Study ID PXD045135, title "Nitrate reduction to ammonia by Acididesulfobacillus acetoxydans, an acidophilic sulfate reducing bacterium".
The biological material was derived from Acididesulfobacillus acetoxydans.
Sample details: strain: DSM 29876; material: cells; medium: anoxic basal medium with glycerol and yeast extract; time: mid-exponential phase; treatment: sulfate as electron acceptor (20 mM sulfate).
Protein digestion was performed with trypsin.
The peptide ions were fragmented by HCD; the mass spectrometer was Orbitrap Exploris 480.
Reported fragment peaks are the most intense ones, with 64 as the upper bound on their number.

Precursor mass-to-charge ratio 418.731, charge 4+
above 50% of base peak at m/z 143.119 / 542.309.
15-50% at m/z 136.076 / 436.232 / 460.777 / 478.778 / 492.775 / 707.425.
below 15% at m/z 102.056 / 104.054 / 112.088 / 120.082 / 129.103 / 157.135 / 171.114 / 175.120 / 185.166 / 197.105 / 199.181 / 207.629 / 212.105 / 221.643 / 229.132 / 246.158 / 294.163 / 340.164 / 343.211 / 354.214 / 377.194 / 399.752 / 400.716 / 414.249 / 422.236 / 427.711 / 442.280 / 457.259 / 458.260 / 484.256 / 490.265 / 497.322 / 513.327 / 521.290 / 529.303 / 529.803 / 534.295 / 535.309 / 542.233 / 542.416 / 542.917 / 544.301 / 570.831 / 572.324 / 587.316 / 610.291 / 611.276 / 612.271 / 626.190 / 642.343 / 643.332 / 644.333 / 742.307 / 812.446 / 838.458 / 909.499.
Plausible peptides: {"RAPDRGFALTPNQTK": "high, 90%"}
PTMs: none
Formula: C72H118N24O22
Calculated monoisotopic mass: 1670.8853 Da
Intensity explained: 16%
Bonds covered: 5 of 14
Protein's organism: Acididesulfobacillus acetoxydans
Measured neutral mass: 1670.895 Da
Peak annotations: imm R-NH3 at 112.088 | imm F at 120.082 | y1-H2O at 129.103 | b4-NH3++ at 212.105 | y5++ at 294.163 | b7++ at 400.716 | b8++ at 436.232 | y4 at 490.265 | b9++ at 492.775 | b10-H2O++ at 534.295 | y5 at 587.316
Likely interfering peptide: GLYGRPPAPVAR (3+), giving b2 at 171.114 | y1 at 175.120 | y2 at 246.158 | y4 at 442.280 | y7 at 707.425 | b8 at 812.446 | b9 at 909.499